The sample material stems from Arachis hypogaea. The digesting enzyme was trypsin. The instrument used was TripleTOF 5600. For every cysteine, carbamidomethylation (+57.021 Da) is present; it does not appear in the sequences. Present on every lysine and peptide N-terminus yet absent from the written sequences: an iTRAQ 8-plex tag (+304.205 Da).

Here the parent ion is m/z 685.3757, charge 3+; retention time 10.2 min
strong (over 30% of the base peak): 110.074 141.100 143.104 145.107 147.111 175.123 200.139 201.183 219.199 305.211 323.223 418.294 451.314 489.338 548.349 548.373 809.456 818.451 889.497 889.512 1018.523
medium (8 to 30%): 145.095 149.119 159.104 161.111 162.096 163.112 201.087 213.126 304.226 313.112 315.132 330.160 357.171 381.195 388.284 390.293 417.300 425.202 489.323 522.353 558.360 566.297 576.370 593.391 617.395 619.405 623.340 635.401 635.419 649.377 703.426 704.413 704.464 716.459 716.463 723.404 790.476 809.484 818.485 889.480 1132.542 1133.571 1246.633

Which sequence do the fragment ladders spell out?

A neutral mass of 2053.105 Da follows from the precursor at m/z 685.3757 with charge 3+.

Take water plus a proton (19.018) as the start and read the y series from the C-terminus:
y1 451.314: +432.296 = K(+304.21)
y2 548.373: +97.059 = P
y3 635.401: +87.028 = S
y5 809.456: +174.055 = a mass that would fit S + S
Delta mass, final y ion to intact peptide (MH+): 1244.66 = residues left unassigned

b ions in order from the N-terminus, measured from a proton (1.007):
b1 418.294: +417.287 = L/I with the terminal +304.21
b2 489.338: +71.044 = A
b3 576.370: +87.032 = S
b4 704.413: +128.043 = Q
b6 889.512: +185.099 = a gap consistent with A + N, or G + Q

The complement of y 809.456 lies 356.15 from b 889.512: residues left unassigned

Partial sequence: LASQ[185.099 Da][356.15 Da][174.055 Da]SPK. Mass does not tell L from I, so L stands for either.

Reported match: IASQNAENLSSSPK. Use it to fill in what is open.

185.099 Da is NA, whose residues add up to 185.080.
356.15 Da is ENL, whose residues add up to 356.170.
174.055 Da is SS, whose residues add up to 174.064.
Peptide mass: 2053.127 Da (calculated).

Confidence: 99%
Annotation: 305.211 intact tag; 418.294 b_1; 451.314 y_1; 489.338 b_2; 548.373 y_2; 558.360 b_3-H2O; 576.370 b_3; 617.395 y_3-H2O; 635.401 y_3; 704.413 b_4; 809.456 y_5; 889.512 b_6